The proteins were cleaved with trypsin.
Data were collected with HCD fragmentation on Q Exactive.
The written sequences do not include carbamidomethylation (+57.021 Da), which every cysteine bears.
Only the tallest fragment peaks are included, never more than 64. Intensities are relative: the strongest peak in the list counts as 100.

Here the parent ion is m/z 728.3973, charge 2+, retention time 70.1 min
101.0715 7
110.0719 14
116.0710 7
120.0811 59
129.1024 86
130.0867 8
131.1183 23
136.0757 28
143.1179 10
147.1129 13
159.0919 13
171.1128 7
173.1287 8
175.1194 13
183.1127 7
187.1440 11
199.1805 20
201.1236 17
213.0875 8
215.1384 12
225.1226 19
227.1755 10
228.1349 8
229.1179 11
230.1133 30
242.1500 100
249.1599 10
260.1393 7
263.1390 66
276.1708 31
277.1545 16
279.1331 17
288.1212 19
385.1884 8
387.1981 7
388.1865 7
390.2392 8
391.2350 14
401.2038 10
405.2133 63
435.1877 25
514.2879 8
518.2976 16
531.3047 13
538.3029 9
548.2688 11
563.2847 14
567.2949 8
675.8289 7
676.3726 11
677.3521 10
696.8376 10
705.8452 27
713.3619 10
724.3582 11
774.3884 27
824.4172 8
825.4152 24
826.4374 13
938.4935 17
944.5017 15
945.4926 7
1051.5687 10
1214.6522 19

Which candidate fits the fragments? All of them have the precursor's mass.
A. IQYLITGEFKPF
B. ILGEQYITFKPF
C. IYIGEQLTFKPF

Option A: IQYLITGEFKPF. Totals of matched b and y ions: 9 for A, 4 for B and 5 for C.

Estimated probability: 99%
Explained peaks: imm(Q) 101.0715, imm(F) 120.0811, imm(Y) 136.0757, int IT-CO 187.1440, int LI-CO 199.1805, int IT 215.1384, b2-NH3 225.1226, int LI 227.1755, b2 242.1500, int YL-CO 249.1599, y2 263.1390, int FK 276.1708, int YL 277.1545, int TGE 288.1212, b3-NH3 388.1865, int YLI 390.2392, y3 391.2350, int ITGE 401.2038, b3 405.2133, int TGEF 435.1877, b4 518.2976, y4 538.3029, y7 825.4152, y8 938.4935, y10 1214.6522